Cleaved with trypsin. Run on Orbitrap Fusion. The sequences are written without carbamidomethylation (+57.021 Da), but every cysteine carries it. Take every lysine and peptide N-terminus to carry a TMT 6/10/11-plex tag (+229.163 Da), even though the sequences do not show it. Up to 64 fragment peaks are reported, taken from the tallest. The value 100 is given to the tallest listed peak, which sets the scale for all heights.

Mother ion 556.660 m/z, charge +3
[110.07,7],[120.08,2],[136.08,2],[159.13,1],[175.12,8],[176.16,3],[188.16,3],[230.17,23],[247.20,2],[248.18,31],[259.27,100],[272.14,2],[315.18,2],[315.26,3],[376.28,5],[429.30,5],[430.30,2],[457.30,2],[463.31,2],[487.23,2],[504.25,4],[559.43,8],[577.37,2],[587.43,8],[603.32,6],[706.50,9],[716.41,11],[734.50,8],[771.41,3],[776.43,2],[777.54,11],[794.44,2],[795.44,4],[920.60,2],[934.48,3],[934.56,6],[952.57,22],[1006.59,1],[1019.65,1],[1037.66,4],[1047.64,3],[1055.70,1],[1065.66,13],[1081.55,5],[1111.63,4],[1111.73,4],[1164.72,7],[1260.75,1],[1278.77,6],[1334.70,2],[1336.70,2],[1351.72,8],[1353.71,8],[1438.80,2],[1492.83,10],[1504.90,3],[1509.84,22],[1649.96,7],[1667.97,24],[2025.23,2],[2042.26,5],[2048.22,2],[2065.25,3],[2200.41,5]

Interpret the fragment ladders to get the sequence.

The 3+ precursor at m/z 556.660 corresponds to a neutral mass of 1666.958 Da.

Stepping through the y ions from the C-terminus, beginning from water plus a proton (19.018):
y1 175.12: +156.10 = R
y? 504.25: +329.13 = residues not identified by this step
y? 603.32: +99.07 = V
y? 716.41: +113.09 = L/I
y? 934.48: +218.07 = a gap (could be A + M(+15.99), or M + S, in either order)
y? 1081.55: +147.07 = F
Difference between MH+ and the last y ion: 586.42 = K(+229.16) with the terminal +229.16

For the b series, read from the N-terminus and start from a proton (1.007):
b1 587.43: +586.42 = K(+229.16) with the terminal +229.16
b2 734.50: +147.07 = F
b? 952.57: +218.07 = a gap (could be A + M(+15.99), or M + S, in either order)
b? 1065.66: +113.09 = L/I
b? 1164.72: +99.06 = V
b? 1278.77: +114.05 = N
Taking water and the last b ion from MH+ leaves 371.18 = residues not identified by this step

The complement of y 175.12 lies 215.08 from b 1278.77: a gap (could be N + T, or Q + S, in either order)

Combined: KF(218.07 Da)LVN(215.08 Da)R. These steps give only the mass of each gap. L = Leu or Ile.

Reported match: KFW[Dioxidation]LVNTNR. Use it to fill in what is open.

218.07: W[Dioxidation], 218.069 by calculation
215.08: TN, 215.091 by calculation
Calculated mass 1666.956 Da; observed 1666.958 Da.

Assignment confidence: 0.90
Peaks accounted for:
m/z 120.08: immonium F
m/z 175.12: y1
m/z 230.17: cleaved tag
m/z 272.14: y2-NH3
m/z 487.23: y4-NH3
m/z 504.25: y4
m/z 559.43: a1
m/z 587.43: b1
m/z 603.32: y5
m/z 706.50: a2
m/z 716.41: y6
m/z 734.50: b2
m/z 934.48: y7
m/z 934.56: b3-H2O
m/z 952.57: b3
m/z 1037.66: a4
m/z 1047.64: b4-H2O
m/z 1065.66: b4
m/z 1081.55: y8
m/z 1164.72: b5
m/z 1260.75: b6-H2O
m/z 1278.77: b6
m/z 1667.97: precursor